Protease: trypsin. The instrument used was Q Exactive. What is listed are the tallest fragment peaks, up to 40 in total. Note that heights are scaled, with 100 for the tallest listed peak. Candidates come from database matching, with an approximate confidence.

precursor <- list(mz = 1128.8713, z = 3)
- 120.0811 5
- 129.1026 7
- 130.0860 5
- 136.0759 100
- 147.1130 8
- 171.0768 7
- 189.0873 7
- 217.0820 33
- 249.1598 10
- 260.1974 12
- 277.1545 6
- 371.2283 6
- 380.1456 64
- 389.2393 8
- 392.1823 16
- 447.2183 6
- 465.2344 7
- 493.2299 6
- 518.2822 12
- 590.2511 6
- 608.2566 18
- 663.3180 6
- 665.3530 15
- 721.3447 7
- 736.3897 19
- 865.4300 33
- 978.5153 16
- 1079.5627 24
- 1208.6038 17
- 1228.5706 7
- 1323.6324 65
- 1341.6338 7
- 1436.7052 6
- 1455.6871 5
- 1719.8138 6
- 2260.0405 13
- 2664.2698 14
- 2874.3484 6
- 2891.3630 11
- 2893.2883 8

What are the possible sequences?
1. TDYIDLYQLHGGTIEDNIDETIEAFEELK (secure)

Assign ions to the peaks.
y1 147.1130; y2 260.1974; y3 389.2393; y4 518.2822; y5 665.3530; y6 736.3897; y7 865.4300; y8 978.5153; y9 1079.5627; y10 1208.6038; y11 1323.6324; y12 1436.7052; y23 2664.2698; b2 217.0820; b3 380.1456; b4 493.2299; b5 608.2566; b6 721.3447; b15 1719.8138; y1-H2O 129.1026; y1-NH3 130.0860; y3-H2O 371.2283; y25-H2O 2874.3484; b5-H2O 590.2511; a2 189.0873; a4 465.2344; int(YI-CO) 249.1598; int(YI) 277.1545; int(DYI) 392.1823; imm(F) 120.0811; imm(Y) 136.0759

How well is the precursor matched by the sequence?
The calculated m/z is 1128.8717, so the error is -0.4 ppm.

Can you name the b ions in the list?
b2, b3, b4, b5, b6 and b15.